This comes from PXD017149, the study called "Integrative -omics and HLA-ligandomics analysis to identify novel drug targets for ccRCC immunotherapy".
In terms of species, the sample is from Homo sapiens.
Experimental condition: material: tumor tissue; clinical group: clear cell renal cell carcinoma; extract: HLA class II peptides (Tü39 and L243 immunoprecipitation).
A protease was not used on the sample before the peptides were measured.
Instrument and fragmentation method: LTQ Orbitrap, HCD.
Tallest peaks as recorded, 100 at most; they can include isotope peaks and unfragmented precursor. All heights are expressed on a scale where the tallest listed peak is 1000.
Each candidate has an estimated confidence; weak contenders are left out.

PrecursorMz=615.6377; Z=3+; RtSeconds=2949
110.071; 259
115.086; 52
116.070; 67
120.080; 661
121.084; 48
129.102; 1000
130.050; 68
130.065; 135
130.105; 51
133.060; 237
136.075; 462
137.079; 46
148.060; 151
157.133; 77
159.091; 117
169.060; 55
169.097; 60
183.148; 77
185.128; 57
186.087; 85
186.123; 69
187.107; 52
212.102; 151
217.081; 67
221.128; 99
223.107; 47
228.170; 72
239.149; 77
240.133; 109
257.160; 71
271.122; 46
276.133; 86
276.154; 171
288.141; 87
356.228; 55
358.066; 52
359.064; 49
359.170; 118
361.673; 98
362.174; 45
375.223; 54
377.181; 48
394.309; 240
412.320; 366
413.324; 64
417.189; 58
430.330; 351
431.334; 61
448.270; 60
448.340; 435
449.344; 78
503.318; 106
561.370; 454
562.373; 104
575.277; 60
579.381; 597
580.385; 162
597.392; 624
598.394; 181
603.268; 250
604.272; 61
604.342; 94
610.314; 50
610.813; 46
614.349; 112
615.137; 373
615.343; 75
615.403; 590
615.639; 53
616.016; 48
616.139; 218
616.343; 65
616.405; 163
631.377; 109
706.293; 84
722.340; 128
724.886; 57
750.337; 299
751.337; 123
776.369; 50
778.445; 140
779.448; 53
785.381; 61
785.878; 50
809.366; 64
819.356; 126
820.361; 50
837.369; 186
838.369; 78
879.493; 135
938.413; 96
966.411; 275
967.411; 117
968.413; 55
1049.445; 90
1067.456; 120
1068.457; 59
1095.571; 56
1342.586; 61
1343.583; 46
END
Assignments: 120.080 is Imm-F, 121.084 is Imm-F M+1, 130.050 is y1-H2O, 148.060 is y1, 159.091 is Imm-W, 271.122 is b2-NH3, 276.154 is y2, 356.228 is internal-QKV, 359.170 is internal-TFQ-H2O, 375.223 is y3, 377.181 is internal-TFQ, 417.189 is b3, 503.318 is y4, 575.277 is a4, 603.268 is b4, 604.272 is b4 M+1, 615.639 is precursor(3+), 631.377 is y5, 722.340 is a5, 750.337 is b5, 751.337 is b5 M+1, 776.369 is b12-H2O(2+), 778.445 is y6, 779.448 is y6 M+1, 785.381 is b12(2+), 785.878 is b12(2+) M+1, 819.356 is b6-H2O, 820.361 is b6-H2O M+1, 837.369 is b6, 838.369 is b6 M+1, 879.493 is y7, 938.413 is a7, 966.411 is b7, 967.411 is b7 M+1, 968.413 is b7 M+2, 1049.445 is b8-H2O, 1067.456 is b8, 1068.457 is b8 M+1, 1095.571 is y9, 1342.586 is b10, 1343.583 is b10 M+1
Putative peptide: MREWFSETFQKVKE 0.99
Modifications: none
Molecular formula: C84H125N21O24S
Bond coverage: 11 of 13
Protein's organism: Homo sapiens
Precursor neutral mass: 1843.891 Da
Stretches of unproven order: M1-E3